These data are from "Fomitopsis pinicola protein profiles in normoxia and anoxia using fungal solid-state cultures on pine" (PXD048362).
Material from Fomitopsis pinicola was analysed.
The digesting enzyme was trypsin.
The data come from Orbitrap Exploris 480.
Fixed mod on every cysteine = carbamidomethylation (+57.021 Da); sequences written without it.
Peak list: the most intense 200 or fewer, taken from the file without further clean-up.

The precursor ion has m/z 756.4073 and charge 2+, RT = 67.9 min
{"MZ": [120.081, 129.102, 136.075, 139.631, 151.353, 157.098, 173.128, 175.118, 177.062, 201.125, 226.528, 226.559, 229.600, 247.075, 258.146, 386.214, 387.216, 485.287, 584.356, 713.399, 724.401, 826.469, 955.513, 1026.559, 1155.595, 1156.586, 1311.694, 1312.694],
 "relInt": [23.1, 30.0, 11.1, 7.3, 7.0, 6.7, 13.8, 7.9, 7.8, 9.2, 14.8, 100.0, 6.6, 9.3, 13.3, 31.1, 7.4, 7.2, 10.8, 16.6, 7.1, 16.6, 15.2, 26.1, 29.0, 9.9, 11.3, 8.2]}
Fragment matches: 175.118 is y1 | 386.214 is y4 | 485.287 is y5 | 584.356 is y6 | 713.399 is y7 | 826.469 is y8 | 955.513 is y9 | 1026.559 is y10 | 1155.595 is y11 | 1311.694 is y13 | 201.125 is b2 | 258.146 is b3 | 173.128 is a2 | 129.102 is internal GV-CO | 157.098 is internal GV | 387.216 is y4 13C | 1312.694 is y13 13C
Candidates:
  SLGVEAELEVVPGGR [99%]
Elemental formula: C65H110N18O23 | Monoisotopic mass: 1510.7991 Da | Explained intensity: 56% | Precursor neutral mass: 1510.800 Da | Peptide ends: one end was not made by the enzyme | Order not shown by the fragments: S1-L2, P12-G14